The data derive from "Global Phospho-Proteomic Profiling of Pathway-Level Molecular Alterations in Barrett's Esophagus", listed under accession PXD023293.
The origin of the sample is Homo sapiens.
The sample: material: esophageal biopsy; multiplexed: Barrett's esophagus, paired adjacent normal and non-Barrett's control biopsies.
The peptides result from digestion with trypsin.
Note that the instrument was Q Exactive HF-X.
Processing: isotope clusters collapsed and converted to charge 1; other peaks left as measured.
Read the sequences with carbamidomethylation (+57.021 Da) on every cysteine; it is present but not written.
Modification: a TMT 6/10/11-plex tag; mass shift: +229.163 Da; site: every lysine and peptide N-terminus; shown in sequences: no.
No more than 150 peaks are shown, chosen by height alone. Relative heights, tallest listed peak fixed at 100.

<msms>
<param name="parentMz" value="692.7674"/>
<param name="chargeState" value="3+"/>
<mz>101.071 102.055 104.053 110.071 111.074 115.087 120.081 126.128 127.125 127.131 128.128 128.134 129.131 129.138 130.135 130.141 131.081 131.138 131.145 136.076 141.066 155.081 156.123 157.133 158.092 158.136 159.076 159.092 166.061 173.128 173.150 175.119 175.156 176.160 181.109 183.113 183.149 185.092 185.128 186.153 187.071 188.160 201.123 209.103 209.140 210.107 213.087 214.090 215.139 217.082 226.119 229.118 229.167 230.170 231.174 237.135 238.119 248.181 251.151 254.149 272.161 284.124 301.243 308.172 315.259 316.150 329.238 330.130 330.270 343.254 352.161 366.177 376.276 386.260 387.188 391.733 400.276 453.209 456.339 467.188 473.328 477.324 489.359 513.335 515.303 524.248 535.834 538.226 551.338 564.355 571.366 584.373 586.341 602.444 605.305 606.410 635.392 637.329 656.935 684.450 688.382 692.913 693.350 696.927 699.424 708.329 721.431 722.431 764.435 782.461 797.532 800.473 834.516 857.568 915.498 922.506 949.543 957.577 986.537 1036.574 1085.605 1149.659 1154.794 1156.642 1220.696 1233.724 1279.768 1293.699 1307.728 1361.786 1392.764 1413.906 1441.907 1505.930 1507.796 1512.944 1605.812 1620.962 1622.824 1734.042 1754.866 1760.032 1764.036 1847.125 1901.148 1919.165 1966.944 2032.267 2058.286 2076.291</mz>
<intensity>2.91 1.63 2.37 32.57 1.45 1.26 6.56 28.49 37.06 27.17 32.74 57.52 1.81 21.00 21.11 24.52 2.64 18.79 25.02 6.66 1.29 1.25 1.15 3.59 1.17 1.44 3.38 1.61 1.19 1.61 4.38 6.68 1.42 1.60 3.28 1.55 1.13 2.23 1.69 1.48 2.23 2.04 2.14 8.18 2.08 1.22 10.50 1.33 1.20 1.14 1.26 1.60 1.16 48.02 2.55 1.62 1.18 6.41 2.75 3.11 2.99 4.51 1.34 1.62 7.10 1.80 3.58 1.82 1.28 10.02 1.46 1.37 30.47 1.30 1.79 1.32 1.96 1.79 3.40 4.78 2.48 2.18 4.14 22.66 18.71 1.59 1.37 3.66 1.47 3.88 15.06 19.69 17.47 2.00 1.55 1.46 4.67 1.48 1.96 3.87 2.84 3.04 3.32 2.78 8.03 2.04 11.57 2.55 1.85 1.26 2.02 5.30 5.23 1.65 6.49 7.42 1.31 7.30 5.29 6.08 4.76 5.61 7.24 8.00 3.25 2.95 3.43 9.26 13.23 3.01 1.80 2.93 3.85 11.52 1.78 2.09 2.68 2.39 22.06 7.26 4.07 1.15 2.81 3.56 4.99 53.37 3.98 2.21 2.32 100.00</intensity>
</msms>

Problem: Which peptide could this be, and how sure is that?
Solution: ILDLLKGTEASTK
Reliability: 0.99

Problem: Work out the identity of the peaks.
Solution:
mz,ion
2076.291,prec
128.134,tag reporter
230.170,cleaved tag
127.125,tag reporter
128.128,tag reporter
376.276,y1
126.128,tag reporter
127.131,tag reporter
131.145,tag reporter
130.141,tag reporter
130.135,tag reporter
129.138,tag reporter
131.138,tag reporter
571.366,b3
1505.930,y10
343.254,b1
922.506,y7
1734.042,y12
1154.794,b6
315.259,a1
635.392,y4
564.355,y3
684.450,b4
1441.907,b9
1279.768,y8
456.339,b2
1413.906,a9
696.927,y9^2
231.174,cleaved tag iso1
1620.962,y11
477.324,y2
1512.944,b10
797.532,b5
656.935,b8^2
764.435,y5
129.131,tag reporter
102.055,E immonium
606.410,b7^2

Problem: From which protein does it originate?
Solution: CDK5 regulatory subunit-associated protein 3 (CDK5RAP3, Q96JB5), residues 71 to 83.

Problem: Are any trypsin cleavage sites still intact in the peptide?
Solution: 1 skipped, after K6.